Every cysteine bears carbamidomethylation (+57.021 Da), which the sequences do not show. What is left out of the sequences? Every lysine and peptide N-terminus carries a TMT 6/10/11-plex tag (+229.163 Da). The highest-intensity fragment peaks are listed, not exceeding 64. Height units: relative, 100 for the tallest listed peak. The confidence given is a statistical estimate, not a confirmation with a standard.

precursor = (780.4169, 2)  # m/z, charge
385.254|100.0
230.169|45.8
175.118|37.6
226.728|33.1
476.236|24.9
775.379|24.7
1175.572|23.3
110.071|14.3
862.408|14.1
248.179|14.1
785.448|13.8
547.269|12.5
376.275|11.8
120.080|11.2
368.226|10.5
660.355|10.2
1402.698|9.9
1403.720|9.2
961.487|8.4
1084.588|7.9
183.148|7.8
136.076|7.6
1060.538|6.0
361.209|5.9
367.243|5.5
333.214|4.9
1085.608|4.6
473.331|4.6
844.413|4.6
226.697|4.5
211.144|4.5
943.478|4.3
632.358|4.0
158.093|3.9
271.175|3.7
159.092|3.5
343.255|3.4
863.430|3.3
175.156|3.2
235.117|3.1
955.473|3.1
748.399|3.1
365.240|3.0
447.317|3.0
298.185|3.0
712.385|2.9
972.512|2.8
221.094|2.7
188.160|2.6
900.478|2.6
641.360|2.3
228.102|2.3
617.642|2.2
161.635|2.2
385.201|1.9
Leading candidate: MDAIDSVVDPLR (high)
Modified residues: only the fixed ones
Chemical formula: C64[13C]4H115N16[15N]O22S
Theoretical neutral mass: 1558.8228 Da
Mass error: -2.3 ppm
Explained intensity: 70%
Cleavages seen: 10 of 11
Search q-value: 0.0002
Observed mass: 1558.819 Da
Residues the ladder does not order: P10-L11
Peaks accounted for: 385.254 = y3, 230.169 = cleaved tag, 175.118 = y1, 476.236 = b2, 775.379 = b5, 1175.572 = b9, 862.408 = b6, 785.448 = y7, 547.269 = b3, 368.226 = y3-NH3, 660.355 = b4, 961.487 = b7, 1084.588 = y10, 183.148 = internal PL-CO, 1060.538 = b8, 361.209 = b1, 367.243 = y3-H2O, 333.214 = a1, 1085.608 = y10 13C, 844.413 = b6-H2O, 211.144 = internal PL, 943.478 = b7-H2O, 632.358 = a4, 158.093 = y1-NH3, 271.175 = y2-NH3, 900.478 = y8

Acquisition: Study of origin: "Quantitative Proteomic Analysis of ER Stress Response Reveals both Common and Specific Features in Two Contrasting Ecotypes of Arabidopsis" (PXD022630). Sample from Arabidopsis thaliana. Sample conditions: material: whole seedlings. Proteolysis: trypsin. Setup: Q Exactive, HCD.